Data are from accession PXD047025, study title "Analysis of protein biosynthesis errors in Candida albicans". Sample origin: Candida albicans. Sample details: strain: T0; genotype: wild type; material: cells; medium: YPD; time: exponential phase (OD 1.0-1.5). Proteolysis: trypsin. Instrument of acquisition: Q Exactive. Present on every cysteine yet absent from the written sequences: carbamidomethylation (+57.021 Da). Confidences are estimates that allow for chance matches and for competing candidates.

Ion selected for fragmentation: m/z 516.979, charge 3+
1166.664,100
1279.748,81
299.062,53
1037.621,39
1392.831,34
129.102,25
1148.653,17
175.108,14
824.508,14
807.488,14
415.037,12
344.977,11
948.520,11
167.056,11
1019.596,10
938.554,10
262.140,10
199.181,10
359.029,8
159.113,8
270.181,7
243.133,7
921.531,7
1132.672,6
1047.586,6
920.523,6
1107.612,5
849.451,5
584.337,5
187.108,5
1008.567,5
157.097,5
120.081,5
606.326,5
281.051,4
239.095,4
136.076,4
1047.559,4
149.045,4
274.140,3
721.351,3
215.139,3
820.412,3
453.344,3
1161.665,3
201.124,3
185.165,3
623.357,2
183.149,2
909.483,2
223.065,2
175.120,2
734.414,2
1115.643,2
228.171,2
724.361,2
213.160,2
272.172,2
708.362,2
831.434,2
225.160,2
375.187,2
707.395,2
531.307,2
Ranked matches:
  GVLIEVNPSVRIPR 99%
Mods: none
Formula: C69H121N21O19
Theoretical neutral mass: 1547.9148 Da
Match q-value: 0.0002
Neutral mass: 1547.915 Da
Stretches of unproven order: G1-V2, P8-V10, R11-I12
Peaks accounted for: 1166.664 y10, 1279.748 y11, 1037.621 y9, 1392.831 y12, 129.102 a2, 1148.653 y10-H2O, 824.508 y7, 807.488 y7-NH3, 938.554 y8, 159.113 int(SV-CO), 270.181 b3, 243.133 int(IE), 921.531 y8-NH3, 187.108 int(SV), 1008.567 b10, 157.097 b2, 215.139 int(IE-CO), 185.165 int(VL-CO), 175.120 y1, 213.160 int(VL), 272.172 y2